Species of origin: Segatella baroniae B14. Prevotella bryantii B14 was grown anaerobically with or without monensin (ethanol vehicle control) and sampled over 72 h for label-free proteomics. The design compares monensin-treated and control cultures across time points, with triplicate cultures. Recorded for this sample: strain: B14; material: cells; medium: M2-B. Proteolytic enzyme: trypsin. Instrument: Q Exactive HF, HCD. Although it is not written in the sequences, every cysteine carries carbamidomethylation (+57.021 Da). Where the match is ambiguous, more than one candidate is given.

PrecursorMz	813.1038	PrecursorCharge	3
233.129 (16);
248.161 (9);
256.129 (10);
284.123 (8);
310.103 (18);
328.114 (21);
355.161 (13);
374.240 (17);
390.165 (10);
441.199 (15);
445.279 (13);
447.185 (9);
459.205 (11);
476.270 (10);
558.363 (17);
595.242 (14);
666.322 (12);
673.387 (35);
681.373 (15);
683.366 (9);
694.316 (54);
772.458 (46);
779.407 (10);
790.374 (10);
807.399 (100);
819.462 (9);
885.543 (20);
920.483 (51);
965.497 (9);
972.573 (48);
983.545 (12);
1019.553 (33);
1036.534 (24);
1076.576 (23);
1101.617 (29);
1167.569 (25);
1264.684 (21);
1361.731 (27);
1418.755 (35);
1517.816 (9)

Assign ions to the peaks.
374.240 y(4); 445.279 y(5) +A; 558.363 y(6) +I; 673.387 y(7) +D; 772.458 y(8) +V; 885.543 y(9) +L; 972.573 y(10) +S; 1101.617 y(11) +E; 1264.684 y(12) +Y; 1361.731 y(13) +P; 681.373 y(13)^2; 1418.755 y(14) +G; 1517.816 y(15) +V; 595.242 b(5); 694.316 b(6) +V; 807.399 b(7) +I; 920.483 b(8) +I; 1019.553 b(9) +V; 1076.576 b(10) +G; 790.374 b(7)-NH3; 666.322 a(6); 779.407 a(7); 390.165 PYE internal; 447.185 GPYE internal

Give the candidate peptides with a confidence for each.
1) LHDNDVIIVGPYESLVDIAGAVK: 99%